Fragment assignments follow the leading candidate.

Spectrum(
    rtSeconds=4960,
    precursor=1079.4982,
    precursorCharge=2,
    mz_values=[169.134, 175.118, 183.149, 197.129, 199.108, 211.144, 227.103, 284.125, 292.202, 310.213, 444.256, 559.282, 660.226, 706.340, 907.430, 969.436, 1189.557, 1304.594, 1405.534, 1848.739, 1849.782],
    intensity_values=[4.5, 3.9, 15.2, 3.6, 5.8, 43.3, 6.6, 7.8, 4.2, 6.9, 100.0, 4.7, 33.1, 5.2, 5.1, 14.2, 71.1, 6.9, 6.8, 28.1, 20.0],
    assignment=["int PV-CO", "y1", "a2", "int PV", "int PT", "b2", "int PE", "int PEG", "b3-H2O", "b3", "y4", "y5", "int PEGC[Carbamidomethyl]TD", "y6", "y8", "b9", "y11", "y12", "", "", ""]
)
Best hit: IPVPEGC[Carbamidomethyl]TDPNASNFDPTAR
Certainty: 90%
Elemental formula: C91H140N26O33S
Mass error: +1.0 ppm
Share of listed intensity explained: 86%
Bond coverage: 9 of 19
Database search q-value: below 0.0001
Order not fixed by the main ion series: I1-P2, P4-T8, P10-A12, S13-N14, P17-A19

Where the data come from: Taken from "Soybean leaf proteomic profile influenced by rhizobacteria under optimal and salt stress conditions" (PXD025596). The sample material stems from Glycine max. Conditions of this sample: material: leaf; setting: growth chamber, vermiculite; time: 28 days after planting. Proteins were cut into peptides with trypsin. Instrument used: Q Exactive HF.